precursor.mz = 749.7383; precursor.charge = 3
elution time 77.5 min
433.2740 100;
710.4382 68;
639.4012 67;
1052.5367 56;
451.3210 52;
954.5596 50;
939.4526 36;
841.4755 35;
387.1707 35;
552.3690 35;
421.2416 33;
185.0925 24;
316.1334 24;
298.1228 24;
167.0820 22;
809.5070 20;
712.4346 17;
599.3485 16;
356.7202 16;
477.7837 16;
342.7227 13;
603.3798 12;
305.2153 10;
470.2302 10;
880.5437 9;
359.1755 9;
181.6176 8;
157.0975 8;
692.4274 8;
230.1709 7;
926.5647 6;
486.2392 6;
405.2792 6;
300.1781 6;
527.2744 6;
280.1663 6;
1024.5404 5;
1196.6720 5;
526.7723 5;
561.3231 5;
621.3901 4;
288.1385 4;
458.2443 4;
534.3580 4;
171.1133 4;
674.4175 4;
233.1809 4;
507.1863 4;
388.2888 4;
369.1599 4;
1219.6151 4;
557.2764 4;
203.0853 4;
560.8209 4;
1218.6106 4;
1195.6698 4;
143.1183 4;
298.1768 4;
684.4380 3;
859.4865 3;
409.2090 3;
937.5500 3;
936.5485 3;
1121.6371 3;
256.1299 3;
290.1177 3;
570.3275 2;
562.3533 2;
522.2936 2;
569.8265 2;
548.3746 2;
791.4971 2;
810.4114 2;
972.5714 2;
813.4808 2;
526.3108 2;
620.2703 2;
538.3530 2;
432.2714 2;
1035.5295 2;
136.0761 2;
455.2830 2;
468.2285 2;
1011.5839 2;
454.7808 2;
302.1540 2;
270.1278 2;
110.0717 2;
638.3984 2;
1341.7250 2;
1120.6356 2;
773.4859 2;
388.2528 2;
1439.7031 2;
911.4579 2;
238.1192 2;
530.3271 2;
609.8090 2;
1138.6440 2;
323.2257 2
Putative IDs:
1) [+304.2071]-QPS[+79.9663]IELPSMAVASTK[+304.2071] (0.99)
Modified residues: a TMTpro tag on the N-terminus, phosphorylation on S3 and a TMTpro tag on K15
Calculated mass: 2246.1879 Da
Matched intensity: 76%
Protein's organism: Mus musculus
Precursor neutral mass: 2246.193 Da
What each peak is:
  433.2740 b(1)
  710.4382 y(4)
  639.4012 y(3)
  1052.5367 b(6)
  451.3210 y(1)
  954.5596 b(6)-H3PO4
  939.4526 b(5)
  841.4755 b(5)-H3PO4
  387.1707 internal PSMA
  552.3690 y(2)
  185.0925 internal PS
  316.1334 internal PSM
  298.1228 internal PSM-H2O
  167.0820 internal PS-H2O
  809.5070 y(5)
  712.4346 b(4)-H3PO4
  599.3485 b(3)-H3PO4
  305.2153 intact tag
  880.5437 y(6)
  157.0975 internal PS-CO
  692.4274 y(4)-H2O
  486.2392 internal PSMAV
  405.2792 a(1)
  280.1663 internal LPS-H2O
  1024.5404 a(6)
  1196.6720 y(9) iso1
  621.3901 y(3)-H2O
  534.3580 y(2)-H2O
  171.1133 internal AV
  507.1863 internal PS[+79.9663]IE
  1219.6151 b(8)-H2O iso1
  557.2764 internal PSMAVA
  203.0853 internal MA
  1218.6106 b(8)-H2O
  1195.6698 y(9)
  143.1183 internal AV-CO
  298.1768 internal LPS
  290.1177 internal SMA
  791.4971 y(5)-H2O
  810.4114 b(4)
  620.2703 internal PS[+79.9663]IEL
  1011.5839 y(7)
  302.1540 internal MAV
  911.4579 a(5)
  530.3271 b(2)
  1138.6440 b(8)-H3PO4

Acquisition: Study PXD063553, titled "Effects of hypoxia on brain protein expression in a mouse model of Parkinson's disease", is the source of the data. Sample from Mus musculus. The sample: strain: C57BL/6J; material: substantia nigra; extract: phosphopeptide enrichment (Fe-NTA); method: TMTpro multiplex, Orbitrap LC-MS/MS; mixed conditions: alpha-synuclein monomer or preformed fibril injection, normoxia (21% oxygen) or hypoxia (11% oxygen). Enzymatic digestion was performed using trypsin. For these spectra the fragmentation method was HCD.